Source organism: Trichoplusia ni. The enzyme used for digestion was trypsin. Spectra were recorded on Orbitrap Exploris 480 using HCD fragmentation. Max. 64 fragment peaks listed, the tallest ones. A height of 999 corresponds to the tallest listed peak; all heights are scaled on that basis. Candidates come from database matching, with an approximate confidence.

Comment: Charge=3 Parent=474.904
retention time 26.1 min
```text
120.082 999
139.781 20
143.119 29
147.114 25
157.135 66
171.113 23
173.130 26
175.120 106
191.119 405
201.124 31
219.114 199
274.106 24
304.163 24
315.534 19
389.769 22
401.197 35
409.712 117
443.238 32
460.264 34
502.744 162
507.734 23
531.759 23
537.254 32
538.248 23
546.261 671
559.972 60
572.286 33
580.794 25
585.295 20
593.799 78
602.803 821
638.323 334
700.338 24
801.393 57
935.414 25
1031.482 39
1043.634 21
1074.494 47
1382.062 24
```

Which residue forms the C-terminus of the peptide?
Arginine (R).

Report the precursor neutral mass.
1421.690 Da, where the mass equals 3 times (m/z − 1.00728).

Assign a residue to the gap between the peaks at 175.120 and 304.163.
Observed difference: 129.043. Matching residue: glutamate (E). Residue mass: 129.043.

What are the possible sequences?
{"FALSGETQERER": "firm"}

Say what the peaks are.
120.082 is imm F; 173.130 is internal-LS-CO; 175.120 is y(1); 191.119 is a(2); 201.124 is internal-LS; 219.114 is b(2); 274.106 is internal-SGE; 304.163 is y(2); 401.197 is y(6)-NH3++; 409.712 is y(6)++; 443.238 is y(3)-NH3; 460.264 is y(3); 502.744 is y(8)++; 537.254 is y(9)-H2O++; 546.261 is y(9)++; 572.286 is y(4)-NH3; 593.799 is y(10)-H2O++; 602.803 is y(10)++; 638.323 is y(11)++; 700.338 is y(5)-NH3; 801.393 is y(6)-NH3; 1074.494 is y(9)-NH3

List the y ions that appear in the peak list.
y1, y2, y3, y6, y8, y9, y10 and y11.